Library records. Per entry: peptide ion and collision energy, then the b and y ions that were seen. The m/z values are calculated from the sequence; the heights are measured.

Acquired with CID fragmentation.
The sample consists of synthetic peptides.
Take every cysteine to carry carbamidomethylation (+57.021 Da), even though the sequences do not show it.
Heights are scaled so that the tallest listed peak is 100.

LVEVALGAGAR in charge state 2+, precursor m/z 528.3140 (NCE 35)
• 431.236/100 [y5]
• 625.392/68 [b6]
• 843.468/65 [y9]
• 615.357/46 [y7]
• 544.320/45 [y6]
• 374.215/29 [y4]
• 512.308/29 [b5]
• 714.426/29 [y8]
• 303.178/28 [y3]
• 753.451/26 [b8]
• 213.160/21 [b2]
• 682.413/21 [b7]
• 342.202/18 [b3]
• 441.271/17 [b4]
• 422.238/14 [y9++]
• 810.472/8 [b9]
• 246.156/7 [y2]
• 881.509/6 [b10]
• 175.119/3 [y1]
• 471.772/3 [y10++]
• 942.537/2 [y10]

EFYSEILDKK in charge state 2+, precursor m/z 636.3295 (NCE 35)
• 275.208/100 [y2]
• 832.477/81 [y7]
• 995.541/75 [y8]
• 997.451/69 [b8]
• 498.274/50 [y8++]
• 571.808/44 [y9++]
• 616.403/44 [y5]
• 503.319/38 [y4]
• 745.445/31 [y6]
• 390.235/19 [y3]
• 769.340/19 [b6]
• 277.118/12 [b2]
• 882.424/12 [b7]
• 1125.546/12 [b9]
• 416.742/6 [y7++]
• 656.256/6 [b5]

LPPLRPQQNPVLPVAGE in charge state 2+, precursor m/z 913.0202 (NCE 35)
• 1353.800/100 [b12]
• 472.240/49 [y5]
• 810.983/30 [b15++]
• 1240.716/30 [b11]
• 1044.595/20 [b9]
• 775.464/19 [b14++]
• 781.445/19 [y8]
• 895.488/17 [y9]
• 585.324/15 [y6]
• 839.494/15 [b16++]
• 677.404/14 [b12++]
• 856.478/13 [y16++]
• 577.382/11 [b5]
• 1248.658/11 [y12]
• 620.862/9 [b11++]
• 725.930/6 [b13++]
• 807.952/6 [y15++]
• 802.493/5 [b7]
• 1614.896/5 [y15]
• 930.552/4 [b8]
• 684.393/3 [y7]
• 1404.759/2 [y13]
• 276.119/1 [y3]
• 522.801/1 [b9++]
• 571.327/1 [b10++]
• 702.883/1 [y13++]
• 759.425/1 [y14++]
• 1023.547/1 [y10]
• 1141.648/1 [b10]

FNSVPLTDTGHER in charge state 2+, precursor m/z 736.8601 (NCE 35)
• 1025.501/100 [y9]
• 513.254/14 [y9++]
• 599.290/6 [y5]
• 606.304/6 [y11++]
• 262.119/5 [b2]
• 349.151/4 [b3]
• 562.788/4 [y10++]
• 714.317/4 [y6]
• 815.364/4 [y7]
• 448.219/3 [b4]
• 928.448/2 [y8]
• 1124.569/2 [y10]
• 1211.601/2 [y11]
• 498.242/1 [y4]
• 663.326/1 [y12++]
• 874.430/1 [b8]

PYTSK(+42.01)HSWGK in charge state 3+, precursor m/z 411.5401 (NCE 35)
• 486.749/100 [y8++]
• 568.280/76 [y9++]
• 477.246/39 [y4]
• 378.687/20 [b6++]
• 261.123/12 [b2]
• 390.214/9 [y3]
• 436.225/9 [y7++]
• 307.656/8 [y5++]
• 543.754/8 [b9++]
• 614.305/8 [y5]
• 392.709/5 [y6++]
• 204.134/4 [y2]
• 147.113/3 [y1]
• 362.171/3 [b3]
• 422.203/3 [b7++]
• 515.243/3 [b8++]
• 449.203/2 [b4]
• 619.309/2 [b5]
• 784.410/2 [y6]
• 871.442/2 [y7]

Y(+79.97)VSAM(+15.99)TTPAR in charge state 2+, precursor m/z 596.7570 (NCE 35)
• 850.409/100 [y8]
• 343.209/72 [y3]
• 692.340/26 [y6]
• 545.304/21 [y5]
• 763.377/17 [y7]
• 444.257/13 [y4]
• 648.210/12 [b5]
• 430.137/11 [b3]
• 749.258/6 [b6]
• 501.174/5 [b4]
• 175.119/3 [y1]
• 1018.395/3 [b9]
• 346.673/2 [y6++]
• 246.156/1 [y2]
• 475.242/1 [y9++]

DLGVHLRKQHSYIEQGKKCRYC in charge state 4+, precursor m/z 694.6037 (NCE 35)
• 797.736/100 [y18+++]
• 849.766/44 [y20+++]
• 838.947/20 [b14++]
• 752.049/18 [y17+++]
• 786.339/17 [y5]
• 796.371/16 [y12++]
• 658.244/14 [y4]
• 662.321/13 [y15+++]
• 752.855/13 [y11++]
• 864.901/12 [y13++]
• 830.758/9 [y19+++]
• 602.320/7 [b15+++]
• 614.782/7 [y9++]
• 550.260/6 [y8++]
• 576.936/6 [y13+++]
• 636.352/6 [b11++]
• 524.307/5 [b9++]
• 592.836/5 [b10++]
• 619.623/5 [y14+++]
• 635.351/5 [b6]
• 866.455/5 [b21+++]
• 931.487/5 [b16++]
• 995.534/5 [b17++]
• 286.140/4 [b3]
• 522.267/4 [b5]
• 621.327/4 [b16+++]
• 671.324/4 [y10++]
• 706.724/4 [b18+++]
• 714.355/4 [y16+++]
• 919.547/4 [b8]
• 229.118/3 [b2]
• 457.720/3 [y6++]
• 774.426/3 [b13++]
• 812.101/3 [b20+++]
• 902.976/3 [b15++]
• 914.434/3 [y6]
• 928.930/3 [y14++]
• 971.455/3 [y7]
• 385.208/2 [b4]
• 393.673/2 [y5++]
• 460.277/2 [b8++]
• 478.925/2 [b12+++]
• 486.231/2 [y7++]
• 498.213/2 [y3]
• 559.634/2 [b14+++]
• 760.067/2 [b19+++]
• 992.978/2 [y15++]
• 1047.606/2 [b9]
• 516.620/1 [b13+++]
• 717.884/1 [b12++]
• 887.460/1 [y21+++]
• 1099.514/1 [y8]
• 1228.556/1 [y9]